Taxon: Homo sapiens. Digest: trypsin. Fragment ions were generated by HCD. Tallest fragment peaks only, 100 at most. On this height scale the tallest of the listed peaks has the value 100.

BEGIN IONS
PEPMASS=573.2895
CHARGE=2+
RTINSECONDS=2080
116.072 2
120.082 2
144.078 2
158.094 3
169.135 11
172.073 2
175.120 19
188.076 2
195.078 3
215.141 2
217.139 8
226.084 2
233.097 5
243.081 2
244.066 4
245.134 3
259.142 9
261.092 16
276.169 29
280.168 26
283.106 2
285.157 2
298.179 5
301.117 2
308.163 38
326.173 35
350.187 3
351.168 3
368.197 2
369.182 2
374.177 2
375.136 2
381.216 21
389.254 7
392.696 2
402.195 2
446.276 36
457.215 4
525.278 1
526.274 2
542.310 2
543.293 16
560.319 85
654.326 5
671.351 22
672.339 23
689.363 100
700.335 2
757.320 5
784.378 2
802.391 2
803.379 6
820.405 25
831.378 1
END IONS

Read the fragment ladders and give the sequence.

The precursor is at m/z 573.2895, its charge is 2+, and its neutral mass is 1144.564 Da.

y-ion series, C-terminus onward, starting at 19.018 (water plus a proton):
y1 175.120: +156.102 = R
y2 276.169: +101.049 = T
y3 389.254: +113.085 = L/I
y4 446.276: +57.022 = G
y5 560.319: +114.043 = N
y6 689.363: +129.044 = E
y7 820.405: +131.042 = M
How far from the last y ion to MH+? 325.17 = a gap, left open

Reading the b ions from the N-terminus, with a proton (1.007) as the start:
b 326.173: +325.166 = a gap, left open
b 457.215: +131.042 = M
b 757.320: +300.105 = maybe H + Y, or N + W; order not shown
Step from the final b ion to the whole peptide (MH+ - H2O): 370.24 = a gap, left open

So far the sequence reads [325.166 Da]MENGLTR, with masses in place of the unread parts. I and L are not distinguished.

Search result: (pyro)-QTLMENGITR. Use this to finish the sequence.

325.166 = (pyro)-QTL (calculated 325.164)
Peptide mass: 1144.555 Da (calculated).

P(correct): 99%
Fragment annotation: 144.078 NG-CO internal | 158.094 y1-NH3 | 172.073 NG internal | 175.120 y1 | 195.078 b2-H2O | 215.141 TL internal | 217.139 LM-CO internal | 233.097 ME-CO internal | 243.081 ME-H2O internal | 245.134 LM internal | 259.142 y2-NH3 | 261.092 ME internal | 276.169 y2 | 283.106 ENG-H2O internal | 285.157 NGI internal | 298.179 a3 | 301.117 ENG internal | 308.163 b3-H2O | 326.173 b3 | 374.177 LME internal | 375.136 MEN internal | 389.254 y3 | 402.195 y7-NH3(2+) | 446.276 y4 | 457.215 b4 | 542.310 y5-H2O | 543.293 y5-NH3 | 560.319 y5 | 671.351 y6-H2O | 672.339 y6-NH3 | 689.363 y6 | 757.320 b7 | 802.391 y7-H2O | 803.379 y7-NH3 | 820.405 y7